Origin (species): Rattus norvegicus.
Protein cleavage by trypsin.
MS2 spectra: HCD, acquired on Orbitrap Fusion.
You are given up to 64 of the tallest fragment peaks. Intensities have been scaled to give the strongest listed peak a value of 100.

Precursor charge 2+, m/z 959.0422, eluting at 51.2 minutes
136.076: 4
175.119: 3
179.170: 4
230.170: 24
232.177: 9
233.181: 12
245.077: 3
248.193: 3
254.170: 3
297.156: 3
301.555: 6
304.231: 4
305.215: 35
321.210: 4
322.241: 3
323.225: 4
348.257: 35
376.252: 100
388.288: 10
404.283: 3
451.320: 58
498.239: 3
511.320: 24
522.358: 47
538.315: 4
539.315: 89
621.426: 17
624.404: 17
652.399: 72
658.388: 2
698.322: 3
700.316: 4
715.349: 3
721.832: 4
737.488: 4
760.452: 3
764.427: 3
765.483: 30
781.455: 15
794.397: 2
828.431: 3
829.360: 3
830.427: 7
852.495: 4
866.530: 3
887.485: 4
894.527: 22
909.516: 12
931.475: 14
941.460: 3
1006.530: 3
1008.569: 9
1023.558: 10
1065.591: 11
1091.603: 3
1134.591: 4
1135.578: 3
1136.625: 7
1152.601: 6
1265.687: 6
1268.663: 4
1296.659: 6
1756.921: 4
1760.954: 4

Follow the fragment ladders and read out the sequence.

With m/z 959.0422 and charge 2+, the precursor has a neutral mass of 1916.070 Da.

y ladder as read from the C-terminus, with water plus a proton (19.018) as the base:
y1 451.320: +432.302 = K(+304.21)
y2 522.358: +71.038 = A
y3 621.426: +99.068 = V
y4 781.455: +160.029 = C(+57.02)
y5 852.495: +71.040 = A
y6 909.516: +57.021 = G
y7 1023.558: +114.042 = N
y8 1152.601: +129.043 = E
y9 1265.687: +113.086 = L/I
Gap from the last y ion to MH+: 651.39 = residues not identified by this step

In the b series, reading runs from the N-terminus and begins at a proton (1.007):
b1 376.252: +375.245 = A with the terminal +304.21
b2 539.315: +163.063 = Y
b3 652.399: +113.084 = L/I
b4 765.483: +113.084 = L/I
b5 894.527: +129.044 = E
b6 1008.569: +114.042 = N
b7 1065.591: +57.022 = G
b8 1136.625: +71.034 = A
b9 1296.659: +160.034 = C(+57.02)
What remains between the final b ion and the whole peptide (MH+, less water)? 602.41 = residues not identified by this step

Match: (+304.21)-AYLLENGAC(+57.02)VAK(+304.21), calculated mass 1916.069 Da. The steps do not tell L from I, so the letters chosen there are not shown by the ladders.

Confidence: very strong
Interpreted peaks:
immonium Y 136.076
tag ion 305.215
a(1) 348.257
b(1) 376.252
y(1) 451.320
a(2) 511.320
y(2) 522.358
b(2) 539.315
y(3) 621.426
a(3) 624.404
b(3) 652.399
a(4) 737.488
y(4)-NH3 764.427
b(4) 765.483
y(4) 781.455
y(5) 852.495
a(5) 866.530
b(5) 894.527
y(6) 909.516
y(7)-NH3 1006.530
b(6) 1008.569
y(7) 1023.558
b(7) 1065.591
y(8)-H2O 1134.591
y(8)-NH3 1135.578
b(8) 1136.625
y(8) 1152.601
y(9) 1265.687
a(9) 1268.663
b(9) 1296.659